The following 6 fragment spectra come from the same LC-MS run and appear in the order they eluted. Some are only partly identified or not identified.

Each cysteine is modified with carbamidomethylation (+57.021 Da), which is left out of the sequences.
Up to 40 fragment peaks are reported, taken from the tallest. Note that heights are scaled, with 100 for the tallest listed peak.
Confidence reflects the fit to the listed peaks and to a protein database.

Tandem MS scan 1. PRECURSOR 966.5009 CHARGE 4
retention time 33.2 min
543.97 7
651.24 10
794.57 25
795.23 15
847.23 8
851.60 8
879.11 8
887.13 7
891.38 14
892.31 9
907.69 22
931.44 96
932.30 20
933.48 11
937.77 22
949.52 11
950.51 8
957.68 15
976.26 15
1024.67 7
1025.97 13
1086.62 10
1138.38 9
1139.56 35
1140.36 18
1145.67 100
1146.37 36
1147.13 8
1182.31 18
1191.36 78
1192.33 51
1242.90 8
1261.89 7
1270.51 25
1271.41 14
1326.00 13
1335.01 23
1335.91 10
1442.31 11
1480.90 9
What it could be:
#1 DALKPNLVQTLEGTPSFVHGGPFANIAHGCNSVIATK picked at isotope +2, probability 0.85
#2 other, probability 0.15
Fragment ions: 1145.67 is y33+++, 931.44 is y9-H2O, 1191.36 is y23++, 1139.56 is y11-H2O or y33-H2O+++, 794.57 is y23+++, 1270.51 is y12 or y25++, 1335.01 is y26++, 907.69 is y18++, 932.30 is y9-H2O isotope, 976.26 is y19++, 1025.97 is y20++, 949.52 is y9, 651.24 is y19+++, 1086.62 is y10, 1480.90 is b14, 950.51 is y9 isotope, 851.60 is b8, 879.11 is y17++, 847.23 is y25+++, 543.97 is y10++, 1024.67 is b19++

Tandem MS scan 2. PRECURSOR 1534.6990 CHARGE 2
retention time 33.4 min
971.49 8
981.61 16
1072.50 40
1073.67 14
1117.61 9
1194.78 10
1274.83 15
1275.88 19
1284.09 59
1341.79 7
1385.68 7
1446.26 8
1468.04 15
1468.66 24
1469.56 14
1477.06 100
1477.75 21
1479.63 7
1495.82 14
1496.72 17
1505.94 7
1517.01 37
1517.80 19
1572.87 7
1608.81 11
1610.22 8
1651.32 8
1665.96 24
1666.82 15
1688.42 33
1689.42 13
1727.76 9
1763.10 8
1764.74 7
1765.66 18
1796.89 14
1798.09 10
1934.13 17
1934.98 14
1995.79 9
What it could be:
#1 DGLTDAFNHYHMGITAENVAEQYDVTR picked at isotope +1, probability 0.85
#2 other, probability 0.15
Taxon: Eubacterium limosum
Fragment ions: 1477.06 is y26++, 1665.96 is y15, 1477.75 is y13-H2O, 1934.13 is y17, 981.61 is y8, 1666.82 is y15 isotope, 1274.83 is y22-H2O++, 1468.04 is y26-H2O++, 1796.89 is y16, 1934.98 is y17 isotope, 1495.82 is y13, 1608.81 is y14, 1798.09 is y16 isotope, 1194.78 is y10, 1727.76 is b16-NH3, 1117.61 is b10-NH3 or y19++, 971.49 is b9, 1572.87 is b14, 1385.68 is b12-NH3

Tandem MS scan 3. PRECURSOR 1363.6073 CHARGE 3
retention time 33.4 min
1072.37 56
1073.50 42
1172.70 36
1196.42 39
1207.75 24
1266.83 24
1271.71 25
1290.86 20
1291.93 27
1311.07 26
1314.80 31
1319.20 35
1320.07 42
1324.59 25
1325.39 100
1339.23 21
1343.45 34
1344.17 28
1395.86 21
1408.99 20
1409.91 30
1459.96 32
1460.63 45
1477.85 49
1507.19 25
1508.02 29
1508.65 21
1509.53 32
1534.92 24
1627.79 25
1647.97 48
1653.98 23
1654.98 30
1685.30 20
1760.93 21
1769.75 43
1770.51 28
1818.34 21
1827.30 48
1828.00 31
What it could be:
#1 DGLTDAFNHYHMGITAENVAEQYDVTREDQDDFAAK picked at isotope +2, probability 0.40
#2 DGLTDAFNHYHMGITAEN[Deamidated]VAEQYDVTREDQDDFAAK picked at isotope +1, probability 0.10
#3 other, probability 0.50
The extra dalton could be deamidation or an isotope peak.
Fragment ions for the first candidate: 1343.45 is y24++, 1509.53 is y13, 1459.96 is b13, 1314.80 is y23++, 1654.98 is y14-H2O, 1271.71 is b11, 1207.75 is y21++, 1408.99 is y25++, 1290.86 is b34+++

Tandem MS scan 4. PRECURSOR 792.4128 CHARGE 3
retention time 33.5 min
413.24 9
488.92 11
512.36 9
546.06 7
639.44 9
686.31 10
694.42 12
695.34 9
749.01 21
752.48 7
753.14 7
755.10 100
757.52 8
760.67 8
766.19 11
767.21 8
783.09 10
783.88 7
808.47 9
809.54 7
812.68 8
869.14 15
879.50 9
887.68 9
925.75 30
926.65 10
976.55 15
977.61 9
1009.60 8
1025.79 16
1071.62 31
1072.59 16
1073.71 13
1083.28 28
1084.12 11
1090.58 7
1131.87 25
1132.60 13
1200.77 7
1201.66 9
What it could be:
#1 IPN[Deamidated]SIILEQFENPANPIAHEK, probability 0.90
Fragment ions: 755.10 is y20+++, 925.75 is y16++, 1083.28 is y19++, 1131.87 is y20++, 749.01 is b13++, 1025.79 is y18++, 976.55 is y9, 869.14 is y15++, 694.42 is y6, 488.92 is y9++, 808.47 is y7, 977.61 is y9 isotope, 413.24 is y3 or b4, 639.44 is b6, 879.50 is y8, 1201.66 is y11-H2O, 812.68 is y14++, 1009.60 is b9, 546.06 is y10++, 752.48 is b7, 1090.58 is y10

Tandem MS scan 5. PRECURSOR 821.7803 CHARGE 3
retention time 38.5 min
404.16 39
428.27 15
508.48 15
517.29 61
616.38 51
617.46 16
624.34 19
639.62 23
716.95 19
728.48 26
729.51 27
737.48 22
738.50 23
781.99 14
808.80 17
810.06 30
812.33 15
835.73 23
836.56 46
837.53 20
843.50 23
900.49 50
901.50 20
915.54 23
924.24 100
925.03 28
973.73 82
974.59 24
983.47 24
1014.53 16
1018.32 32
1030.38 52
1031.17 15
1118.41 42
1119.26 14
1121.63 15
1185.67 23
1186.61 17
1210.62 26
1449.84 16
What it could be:
#1 VQAEPVLVDGLGVGDIGNIVLNDR picked at isotope +1, probability 0.99
Fragment ions: 924.24 is b19++, 973.73 is b20++, 517.29 is y4, 1030.38 is b21++, 616.38 is y5, 900.49 is y8, 836.56 is b8, 1118.41 is y22++, 404.16 is y3, 1018.32 is y20++, 729.51 is y6, 843.50 is y7, 1185.67 is y11, 639.62 is b13++, 737.48 is b7, 837.53 is b8 isotope, 901.50 is y8 isotope, 624.34 is b6, 1186.61 is y11 isotope, 617.46 is y5 isotope, 1449.84 is b15, 428.27 is b4, 1121.63 is b11, 781.99 is b16++

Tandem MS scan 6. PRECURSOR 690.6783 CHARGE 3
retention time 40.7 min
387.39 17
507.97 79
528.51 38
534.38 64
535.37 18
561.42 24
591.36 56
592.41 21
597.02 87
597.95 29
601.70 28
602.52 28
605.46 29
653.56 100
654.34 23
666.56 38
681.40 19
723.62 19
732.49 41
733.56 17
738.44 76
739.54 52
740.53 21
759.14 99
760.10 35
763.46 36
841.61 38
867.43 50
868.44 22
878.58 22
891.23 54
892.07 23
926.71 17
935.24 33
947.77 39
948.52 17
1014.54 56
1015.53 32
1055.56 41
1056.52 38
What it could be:
#1 TVIWNGPMGVFEFPEFAK picked at isotope +1, probability 0.90
Taxon: Eubacterium limosum
Fragment ions: 507.97 is y8++, 738.44 is y6, 1014.54 is y8, 591.36 is y5, 867.43 is y7, 1055.56 is b10, 666.56 is b12++, 528.51 is b10++, 935.24 is y16++, 1015.53 is y8 isotope, 601.70 is b11++, 878.58 is y15++, 868.44 is y7 isotope, 592.41 is y5 isotope, 926.71 is b16++

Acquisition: Source organism: Eubacterium limosum. The study asks which enzymes let the human gut acetogen Eubacterium limosum demethylate proline betaine to N-methyl proline. Cells grown on defined medium with proline betaine were profiled by proteomics, and the proteomes were compared with lactate-grown cells to find the proline betaine:tetrahydrofolate methyltransferase system. Conditions of this sample: strain: ATCC 8486; material: cells; medium: defined medium with 50 mM proline betaine; treatment: growth substrate proline betaine. Digestion of the proteins employed trypsin. Measured on Orbitrap Fusion. Low-resolution MS/MS; allow 0.5 m/z on fragment masses.